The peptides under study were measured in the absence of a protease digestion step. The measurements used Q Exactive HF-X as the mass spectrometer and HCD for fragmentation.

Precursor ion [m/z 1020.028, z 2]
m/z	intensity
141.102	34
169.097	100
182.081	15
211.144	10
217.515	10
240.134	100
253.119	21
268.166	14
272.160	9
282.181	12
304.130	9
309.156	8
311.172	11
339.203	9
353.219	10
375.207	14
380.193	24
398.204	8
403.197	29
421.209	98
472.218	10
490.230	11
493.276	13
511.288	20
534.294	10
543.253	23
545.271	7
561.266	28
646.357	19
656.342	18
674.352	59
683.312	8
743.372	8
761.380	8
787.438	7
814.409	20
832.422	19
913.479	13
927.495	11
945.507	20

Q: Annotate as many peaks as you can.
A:
m/z 182.08: y1 +Y
m/z 253.12: y2 +A
m/z 421.21: y4 +PA
m/z 534.29: y5 +L
m/z 272.16: b3 +SAL
m/z 511.29: b6 +PAA
m/z 674.35: b7 +Y
m/z 761.38: b8 +S
m/z 832.42: b9 +A
m/z 945.51: b10 +L
m/z 403.20: y4-H2O
m/z 493.28: b6-H2O
m/z 656.34: b7-H2O
m/z 743.37: b8-H2O
m/z 814.41: b9-H2O
m/z 927.50: b10-H2O
m/z 646.36: a7
m/z 240.13: int(PAA)
m/z 282.18: int(ALP)
m/z 353.22: int(ALPA)
m/z 490.23: int(PAAYS)
m/z 561.27: int(PAAYSA)

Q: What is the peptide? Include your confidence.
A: SALPAAYSALPAAYSALPAAY
Probability correct: 99%
Competing matches: none close

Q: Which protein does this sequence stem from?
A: Uncharacterized protein (HERILL_LOCUS5717, A0A7R8YRC1), residues 62 to 82.